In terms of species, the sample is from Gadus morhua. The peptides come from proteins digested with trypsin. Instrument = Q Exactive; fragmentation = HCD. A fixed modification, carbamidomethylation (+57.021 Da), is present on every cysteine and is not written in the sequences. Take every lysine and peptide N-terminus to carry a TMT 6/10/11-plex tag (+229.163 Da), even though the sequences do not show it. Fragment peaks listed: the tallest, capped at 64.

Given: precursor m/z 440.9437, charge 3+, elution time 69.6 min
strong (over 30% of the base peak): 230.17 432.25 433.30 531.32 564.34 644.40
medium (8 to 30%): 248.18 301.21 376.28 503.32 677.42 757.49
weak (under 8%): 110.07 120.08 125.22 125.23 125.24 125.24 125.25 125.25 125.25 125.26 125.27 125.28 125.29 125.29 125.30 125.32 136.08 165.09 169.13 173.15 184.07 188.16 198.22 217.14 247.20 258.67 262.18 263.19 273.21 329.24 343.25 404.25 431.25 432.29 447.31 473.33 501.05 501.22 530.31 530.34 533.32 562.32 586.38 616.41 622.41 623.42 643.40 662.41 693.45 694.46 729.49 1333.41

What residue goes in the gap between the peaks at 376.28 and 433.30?
The spacing of 57.02 matches glycine (G), whose residue mass is 57.02.

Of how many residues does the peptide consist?
8 residues in total.

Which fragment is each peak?
cleaved tag (230.17) | a1 (273.21) | b1 (301.21) | y1 (376.28) | a2 (404.25) | b2 (432.25) | y2 (433.30) | a3 (503.32) | b3 (531.32) | y3 (564.34) | a4 (616.41) | b4 (644.40) | y4 (677.42) | a5 (729.49) | b5 (757.49)

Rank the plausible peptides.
{"AMVLIMGK": "firm, 99%"}

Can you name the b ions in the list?
b1, b2, b3, b4 and b5.

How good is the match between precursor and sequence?
The calculated m/z equals 440.9431; accordingly, the error equals +1.4 ppm.